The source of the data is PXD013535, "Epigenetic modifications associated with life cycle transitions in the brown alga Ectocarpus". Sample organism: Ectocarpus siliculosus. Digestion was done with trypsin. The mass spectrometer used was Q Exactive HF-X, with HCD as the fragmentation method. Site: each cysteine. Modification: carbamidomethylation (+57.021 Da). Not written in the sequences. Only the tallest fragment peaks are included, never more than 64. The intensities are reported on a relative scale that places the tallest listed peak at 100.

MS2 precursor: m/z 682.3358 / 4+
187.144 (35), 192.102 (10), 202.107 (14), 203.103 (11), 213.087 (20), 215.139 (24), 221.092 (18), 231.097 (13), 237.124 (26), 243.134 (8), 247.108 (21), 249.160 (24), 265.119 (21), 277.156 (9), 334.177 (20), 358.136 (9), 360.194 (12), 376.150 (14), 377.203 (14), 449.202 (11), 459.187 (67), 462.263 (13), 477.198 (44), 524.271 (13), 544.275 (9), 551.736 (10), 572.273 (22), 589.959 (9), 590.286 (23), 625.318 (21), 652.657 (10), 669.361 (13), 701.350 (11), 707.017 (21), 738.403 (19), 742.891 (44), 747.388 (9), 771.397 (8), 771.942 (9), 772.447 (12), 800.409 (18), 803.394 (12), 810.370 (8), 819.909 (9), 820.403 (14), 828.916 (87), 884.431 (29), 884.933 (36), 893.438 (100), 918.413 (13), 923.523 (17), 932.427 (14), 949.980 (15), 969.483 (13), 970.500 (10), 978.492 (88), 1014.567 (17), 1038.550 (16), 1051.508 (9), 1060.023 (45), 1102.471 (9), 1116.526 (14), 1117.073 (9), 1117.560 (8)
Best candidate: ETYTLYGIEGDFGNKDGKLTFTEK
Estimated confidence: 99%
Close rivals: n/a
Modified residues: none; Elemental formula: C123H184N28O42; Calculated mass: 2725.3123 Da; Precursor error: +0.7 ppm; Explained intensity: 75%; Cleavages seen: 15 of 23; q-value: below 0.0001
Identified fragments:
- 187.144: internal TL-28
- 203.103: a2
- 213.087: b2-18
- 215.139: internal TL
- 221.092: internal YG
- 231.097: b2
- 237.124: internal TY-28
- 243.134: internal IE
- 247.108: internal TY-18
- 249.160: internal LY-28
- 265.119: internal TY
- 277.156: internal LY
- 334.177: internal LYG
- 376.150: b3-18
- 377.203: y3
- 462.263: y8(2+)
- 477.198: b4-18
- 524.271: y4
- 590.286: b5-18
- 625.318: y5
- 652.657: y18(3+)
- 669.361: y12(2+)
- 707.017: y19(3+)
- 738.403: y6
- 742.891: y13(2+)
- 800.409: y14(2+)
- 810.370: b7-18
- 819.909: y15-18(2+)
- 820.403: y15-17(2+)
- 828.916: y15(2+)
- 884.431: y16-18(2+)
- 884.933: y16-18(2+) isotope
- 893.438: y16(2+)
- 923.523: y8
- 949.980: y17(2+)
- 969.483: y18-18(2+)
- 978.492: y18(2+)
- 1038.550: y9
- 1051.508: b19(2+)
- 1060.023: y19(2+)